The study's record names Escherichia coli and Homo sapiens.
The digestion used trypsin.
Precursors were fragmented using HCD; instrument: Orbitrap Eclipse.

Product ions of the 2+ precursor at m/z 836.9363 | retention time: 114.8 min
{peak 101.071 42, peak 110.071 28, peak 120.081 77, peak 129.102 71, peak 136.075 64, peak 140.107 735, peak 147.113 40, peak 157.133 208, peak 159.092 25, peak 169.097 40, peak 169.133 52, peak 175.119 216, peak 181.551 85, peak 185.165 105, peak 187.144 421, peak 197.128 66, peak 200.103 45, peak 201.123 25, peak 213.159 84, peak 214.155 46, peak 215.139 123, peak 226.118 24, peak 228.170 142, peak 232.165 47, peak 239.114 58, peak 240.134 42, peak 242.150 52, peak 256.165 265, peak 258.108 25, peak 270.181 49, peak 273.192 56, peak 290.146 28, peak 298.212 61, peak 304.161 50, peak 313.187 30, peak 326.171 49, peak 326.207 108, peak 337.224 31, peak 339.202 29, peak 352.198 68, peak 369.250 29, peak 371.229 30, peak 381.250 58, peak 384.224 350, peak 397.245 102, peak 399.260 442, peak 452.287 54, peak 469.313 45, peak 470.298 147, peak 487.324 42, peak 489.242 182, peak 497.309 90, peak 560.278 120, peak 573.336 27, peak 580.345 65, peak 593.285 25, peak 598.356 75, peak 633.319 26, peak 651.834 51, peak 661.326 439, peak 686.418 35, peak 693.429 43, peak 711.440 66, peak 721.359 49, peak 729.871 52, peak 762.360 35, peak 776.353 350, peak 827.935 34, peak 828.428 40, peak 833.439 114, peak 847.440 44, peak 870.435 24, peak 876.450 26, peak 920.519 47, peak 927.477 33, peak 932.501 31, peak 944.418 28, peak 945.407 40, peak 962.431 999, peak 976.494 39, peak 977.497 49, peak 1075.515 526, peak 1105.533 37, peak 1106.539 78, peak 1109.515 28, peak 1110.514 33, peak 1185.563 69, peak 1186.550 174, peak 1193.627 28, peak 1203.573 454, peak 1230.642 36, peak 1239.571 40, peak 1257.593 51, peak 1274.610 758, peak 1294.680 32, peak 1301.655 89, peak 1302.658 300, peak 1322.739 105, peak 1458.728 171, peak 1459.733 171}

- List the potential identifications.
  TIK[Propionyl]AQIWDTAGQER (0.90)

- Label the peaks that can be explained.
  101.07: imm. Q; 159.09: imm. W; 175.12: y1; 187.14: a2; 197.13: b2-H2O; 200.10: int(AQ); 214.16: int(QI-CO); 215.14: b2; 228.17: int(K[Propionyl]A-CO); 242.15: int(QI); 256.17: int(K[Propionyl]A); 258.11: int(QE); 298.21: int(IK[Propionyl]); 304.16: y2; 313.19: int(AQI); 369.25: int(IK[Propionyl]A); 381.25: b3-H2O; 384.22: int(K[Propionyl]AQ); 399.26: b3; 452.29: b4-H2O; 470.30: b4; 489.24: y4; 497.31: int(IK[Propionyl]AQ); 560.28: y5; 580.35: b5-H2O; 593.29: y10-H2O++; 598.36: b5; 661.33: y6; 693.43: b6-H2O; 711.44: b6; 721.36: y12-NH3++; 729.87: y12++; 776.35: y7; 827.94: precursor-H2O++; 828.43: precursor-NH3++; 944.42: y8-H2O; 945.41: y8-NH3; 962.43: y8; 1075.52: y9; 1185.56: y10-H2O; 1186.55: y10-NH3; 1203.57: y10; 1257.59: y11-NH3; 1274.61: y11; 1458.73: y12; 1459.73: y12 iso1

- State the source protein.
  Ras-related protein Rab-11B (RAB11B, Q15907, Homo sapiens), residues 59 to 72 (other genes whose proteins hold it: 1).

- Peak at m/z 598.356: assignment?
  m/z 598.356 = b5; the first 5 residues (TIKAQ), charge 1+.

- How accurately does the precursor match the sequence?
  Theory gives m/z 836.9363; the error is then 0.0 ppm.